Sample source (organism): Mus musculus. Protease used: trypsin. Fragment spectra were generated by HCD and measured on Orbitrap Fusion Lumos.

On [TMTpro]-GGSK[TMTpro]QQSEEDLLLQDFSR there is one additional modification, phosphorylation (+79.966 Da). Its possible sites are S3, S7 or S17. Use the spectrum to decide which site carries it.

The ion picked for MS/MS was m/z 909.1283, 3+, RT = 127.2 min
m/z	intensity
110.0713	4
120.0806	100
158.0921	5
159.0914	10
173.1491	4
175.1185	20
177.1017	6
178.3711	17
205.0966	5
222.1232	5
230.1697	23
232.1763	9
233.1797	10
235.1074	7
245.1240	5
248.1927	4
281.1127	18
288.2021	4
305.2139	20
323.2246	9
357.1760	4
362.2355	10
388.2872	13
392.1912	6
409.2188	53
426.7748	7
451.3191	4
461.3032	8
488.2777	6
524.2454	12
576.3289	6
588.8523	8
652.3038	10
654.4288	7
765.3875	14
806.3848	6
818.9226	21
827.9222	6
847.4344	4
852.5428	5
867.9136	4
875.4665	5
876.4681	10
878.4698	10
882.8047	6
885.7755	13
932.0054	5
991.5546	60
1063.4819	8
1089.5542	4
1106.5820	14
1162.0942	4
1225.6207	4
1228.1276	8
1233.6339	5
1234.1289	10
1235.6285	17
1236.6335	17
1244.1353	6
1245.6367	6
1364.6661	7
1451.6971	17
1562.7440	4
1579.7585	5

The modification lies on S3, hence [TMTpro]-GGS[Phospho]K[TMTpro]QQSEEDLLLQDFSR. The site that agrees with y12 at 1451.6971 and y13 at 1579.7585 is S3 and not S7. Putting the modification on S3 matches y3 at 409.2188, y8 at 991.5546 and y12 at 1451.6971; putting it on S17 does not.

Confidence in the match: 99%
Peaks accounted for: 120.0806 is imm(F) | 158.0921 is y1-NH3 | 175.1185 is y1 | 235.1074 is int(FS) | 245.1240 is y2-NH3 | 305.2139 is tag ion | 357.1760 is int(LQD) | 362.2355 is b1 | 392.1912 is y3-NH3 | 409.2188 is y3 | 488.2777 is b3-H3PO4 | 524.2454 is y4 | 588.8523 is b6-H3PO4++ | 652.3038 is y5 | 765.3875 is y6 | 818.9226 is b10-H3PO4++ | 867.9136 is b10++ | 875.4665 is b11-H3PO4++ | 876.4681 is precursor-H3PO4+++ | 878.4698 is y7 | 932.0054 is b12-H3PO4++ | 991.5546 is y8 | 1089.5542 is y9-NH3 | 1106.5820 is y9 | 1235.6285 is y10 | 1236.6335 is y10 isotope | 1364.6661 is y11 | 1451.6971 is y12 | 1562.7440 is y13-NH3 | 1579.7585 is y13